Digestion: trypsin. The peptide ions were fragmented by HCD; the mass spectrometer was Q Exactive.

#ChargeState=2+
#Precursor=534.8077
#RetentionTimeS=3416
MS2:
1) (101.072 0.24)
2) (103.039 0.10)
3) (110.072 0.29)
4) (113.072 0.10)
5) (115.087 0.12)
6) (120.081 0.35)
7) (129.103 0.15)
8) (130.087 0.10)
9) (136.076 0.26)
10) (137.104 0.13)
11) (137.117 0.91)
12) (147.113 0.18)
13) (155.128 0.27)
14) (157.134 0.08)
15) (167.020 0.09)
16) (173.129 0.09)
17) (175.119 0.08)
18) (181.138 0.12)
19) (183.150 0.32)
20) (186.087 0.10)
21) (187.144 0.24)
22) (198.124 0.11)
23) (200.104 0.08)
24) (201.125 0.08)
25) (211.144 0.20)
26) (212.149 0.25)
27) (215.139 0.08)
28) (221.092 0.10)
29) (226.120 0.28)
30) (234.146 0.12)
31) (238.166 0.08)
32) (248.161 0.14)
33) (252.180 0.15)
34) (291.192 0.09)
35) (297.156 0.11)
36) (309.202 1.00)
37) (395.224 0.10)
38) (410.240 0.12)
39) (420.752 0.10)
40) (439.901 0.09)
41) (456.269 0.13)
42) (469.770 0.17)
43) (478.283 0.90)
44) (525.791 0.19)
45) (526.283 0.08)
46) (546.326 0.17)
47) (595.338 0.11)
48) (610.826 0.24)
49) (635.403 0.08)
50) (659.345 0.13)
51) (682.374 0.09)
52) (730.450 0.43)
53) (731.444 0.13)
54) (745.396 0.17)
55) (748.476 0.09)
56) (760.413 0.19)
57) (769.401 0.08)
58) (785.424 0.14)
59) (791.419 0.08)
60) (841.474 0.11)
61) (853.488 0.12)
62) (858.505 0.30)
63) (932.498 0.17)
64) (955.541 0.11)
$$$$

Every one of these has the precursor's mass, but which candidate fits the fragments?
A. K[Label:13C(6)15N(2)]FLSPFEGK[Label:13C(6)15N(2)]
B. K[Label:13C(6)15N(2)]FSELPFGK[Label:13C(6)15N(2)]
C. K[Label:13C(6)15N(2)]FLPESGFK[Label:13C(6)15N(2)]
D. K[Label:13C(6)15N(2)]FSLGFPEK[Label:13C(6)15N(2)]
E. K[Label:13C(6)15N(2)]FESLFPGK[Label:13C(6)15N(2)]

E, which is K[Label:13C(6)15N(2)]FESLFPGK[Label:13C(6)15N(2)]. Count the b and y ions that match: 4 for A, 5 for B, 3 for C, 3 for D and 7 for E.

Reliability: confident
Fragment annotation: 155.128 [y1], 212.149 [y2], 309.202 [y3], 456.269 [y4], 785.424 [y7], 932.498 [y8], 760.413 [b6], 137.117 [y1-H2O], 291.192 [y3-H2O], 595.338 [b5-H2O], 120.081 [imm(F)]